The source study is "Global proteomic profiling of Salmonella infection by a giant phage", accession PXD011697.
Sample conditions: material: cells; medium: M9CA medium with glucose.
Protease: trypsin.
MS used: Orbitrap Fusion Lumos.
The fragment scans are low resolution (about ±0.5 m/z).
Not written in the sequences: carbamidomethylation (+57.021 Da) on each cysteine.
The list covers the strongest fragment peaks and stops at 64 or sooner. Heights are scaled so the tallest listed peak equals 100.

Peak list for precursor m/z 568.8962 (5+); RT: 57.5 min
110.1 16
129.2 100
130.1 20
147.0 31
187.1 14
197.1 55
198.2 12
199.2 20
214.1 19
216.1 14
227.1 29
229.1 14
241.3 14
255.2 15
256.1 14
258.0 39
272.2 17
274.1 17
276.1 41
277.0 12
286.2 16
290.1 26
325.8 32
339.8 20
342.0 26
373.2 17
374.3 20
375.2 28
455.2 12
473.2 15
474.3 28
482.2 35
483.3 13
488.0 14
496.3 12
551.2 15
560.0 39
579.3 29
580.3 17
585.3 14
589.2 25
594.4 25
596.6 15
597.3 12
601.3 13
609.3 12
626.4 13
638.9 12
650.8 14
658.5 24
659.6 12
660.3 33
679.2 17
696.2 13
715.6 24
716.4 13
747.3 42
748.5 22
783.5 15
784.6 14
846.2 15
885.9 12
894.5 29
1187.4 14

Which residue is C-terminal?
Lysine (K)

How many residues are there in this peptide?
Number of residues: 26.

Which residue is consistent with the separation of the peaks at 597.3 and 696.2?
The step is 98.9; valine (V) has residue mass 99.1 and matches it.

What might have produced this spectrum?
QLAM[Oxidation]HVAASKPEFVKPEDVSADVVEK, probability 99%

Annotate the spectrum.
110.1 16 imm H
129.2 100 y1-H2O
130.1 20 unassigned
147.0 31 y1
187.1 14 unassigned
197.1 55 unassigned
198.2 12 unassigned
199.2 20 unassigned
214.1 19 a2
216.1 14 unassigned
227.1 29 unassigned
229.1 14 unassigned
241.3 14 unassigned
255.2 15 unassigned
256.1 14 unassigned
258.0 39 unassigned
272.2 17 unassigned
274.1 17 unassigned
276.1 41 y2
277.0 12 unassigned
286.2 16 unassigned
290.1 26 unassigned
325.8 32 unassigned
339.8 20 unassigned
342.0 26 unassigned
373.2 17 unassigned
374.3 20 y7^2
375.2 28 y3
455.2 12 unassigned
473.2 15 unassigned
474.3 28 y4
482.2 35 unassigned
483.3 13 unassigned
488.0 14 unassigned
496.3 12 unassigned
551.2 15 unassigned
560.0 39 unassigned
579.3 29 unassigned
580.3 17 unassigned
585.3 14 unassigned
589.2 25 y5
594.4 25 y11^2
596.6 15 unassigned
597.3 12 b5
601.3 13 unassigned
609.3 12 unassigned
626.4 13 unassigned
638.9 12 unassigned
650.8 14 unassigned
658.5 24 y12^2
659.6 12 unassigned
660.3 33 y6
679.2 17 unassigned
696.2 13 b6
715.6 24 unassigned
716.4 13 unassigned
747.3 42 y7
748.5 22 y7+i
783.5 15 unassigned
784.6 14 unassigned
846.2 15 y15^2
885.9 12 unassigned
894.5 29 y16^2
1187.4 14 y11